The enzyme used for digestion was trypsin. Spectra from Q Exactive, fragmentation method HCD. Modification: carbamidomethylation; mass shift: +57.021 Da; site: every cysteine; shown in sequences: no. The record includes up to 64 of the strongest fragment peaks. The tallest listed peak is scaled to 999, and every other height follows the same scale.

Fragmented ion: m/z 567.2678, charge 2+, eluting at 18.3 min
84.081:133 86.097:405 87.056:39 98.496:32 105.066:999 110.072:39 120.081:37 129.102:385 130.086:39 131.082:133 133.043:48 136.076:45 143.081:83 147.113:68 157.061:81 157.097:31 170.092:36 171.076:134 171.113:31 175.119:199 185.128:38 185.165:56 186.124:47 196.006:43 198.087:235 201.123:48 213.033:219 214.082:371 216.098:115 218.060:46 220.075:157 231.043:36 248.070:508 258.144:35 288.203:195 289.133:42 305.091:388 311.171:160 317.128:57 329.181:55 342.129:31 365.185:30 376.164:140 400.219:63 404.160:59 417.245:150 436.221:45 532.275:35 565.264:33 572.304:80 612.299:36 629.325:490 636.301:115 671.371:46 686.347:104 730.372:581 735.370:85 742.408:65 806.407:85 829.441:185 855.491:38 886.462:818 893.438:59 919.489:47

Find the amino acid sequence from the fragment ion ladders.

Taking the precursor at m/z 567.2678 with its charge of 2+, we get a neutral mass of 1132.521 Da.

y ions read from the C-terminal end; the starting point is water plus a proton (19.018):
y1 175.119: +156.101 = R
y2 288.203: +113.084 = L/I
y3 417.245: +129.042 = maybe E
y4 532.275: +115.030 = D
y5 629.325: +97.050 = P
y6 730.372: +101.047 = T
y7 829.441: +99.069 = V
y8 886.462: +57.021 = G
Step from the final y ion to the whole peptide (MH+): 247.07 = a gap (could be C(+57.02) + S, in either order)

Here is the b series, read from the N-terminus and starting from a proton (1.007):
b2 248.070: +247.063 = a gap (could be C(+57.02) + S, in either order)
b3 305.091: +57.021 = G
b4 404.160: +99.069 = V

Result: <247.063>GVTPD<129.042>LR, incomplete where a mass is shown. Leu and Ile weigh the same, so both are written L.

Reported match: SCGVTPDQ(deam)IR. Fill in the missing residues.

SC(cam) weighs 247.063, for the gap of 247.063.
Q(deam) weighs 129.043, for the gap of 129.042.
The peptide's calculated mass is 1132.518 Da.

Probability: 99%
Interpreted peaks: {"imm. L/I": 86.10, "internal GV-CO": 129.10, "imm. C(cam)": 133.04, "internal GV": 157.10, "y1": 175.12, "internal VT": 201.12, "internal CG": 218.06, "a2": 220.08, "b2": 248.07, "internal GVT": 258.14, "y2": 288.20, "b3": 305.09, "internal CGV": 317.13, "internal PDQ(deam)": 342.13, "a4": 376.16, "y3-NH3": 400.22, "b4": 404.16, "y3": 417.25, "y4": 532.28, "y5-NH3": 612.30, "y5": 629.33, "y6": 730.37, "y7": 829.44, "y8": 886.46}